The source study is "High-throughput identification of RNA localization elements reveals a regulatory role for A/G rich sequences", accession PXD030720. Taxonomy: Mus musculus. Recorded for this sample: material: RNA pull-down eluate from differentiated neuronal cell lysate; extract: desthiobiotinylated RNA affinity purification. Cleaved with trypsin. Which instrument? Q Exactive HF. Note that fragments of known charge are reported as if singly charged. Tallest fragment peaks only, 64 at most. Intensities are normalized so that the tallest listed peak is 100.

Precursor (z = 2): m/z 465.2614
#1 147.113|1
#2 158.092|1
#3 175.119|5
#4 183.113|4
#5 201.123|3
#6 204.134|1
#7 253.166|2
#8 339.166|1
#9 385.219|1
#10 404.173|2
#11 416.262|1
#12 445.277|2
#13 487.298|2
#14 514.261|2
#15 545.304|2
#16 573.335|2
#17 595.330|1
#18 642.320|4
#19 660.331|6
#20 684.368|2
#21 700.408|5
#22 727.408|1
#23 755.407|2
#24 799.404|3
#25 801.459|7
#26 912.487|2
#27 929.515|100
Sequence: LRDEQLR
Chance of being right: 0.99
Theoretical neutral mass: 928.5090 Da | Mass error: -0.8 ppm | Share of listed intensity explained: 79% | Bonds covered: 5 of 6 | Source protein: Threonine--tRNA ligase 2, cytoplasmic (Tars3, Q8BLY2) | Location: 32-38 | Residues the ladder does not order: L1-R2
Ion assignments: y1 = 175.119 | y3 = 416.262 | y4 = 545.304 | y5 = 660.331 | b3 = 385.219 | b4 = 514.261 | b5 = 642.320 | b6 = 755.407 | y1-NH3 = 158.092 | y6-NH3 = 799.404 | b2-NH3 = 253.166 | a6 = 727.408 | precursor = 929.515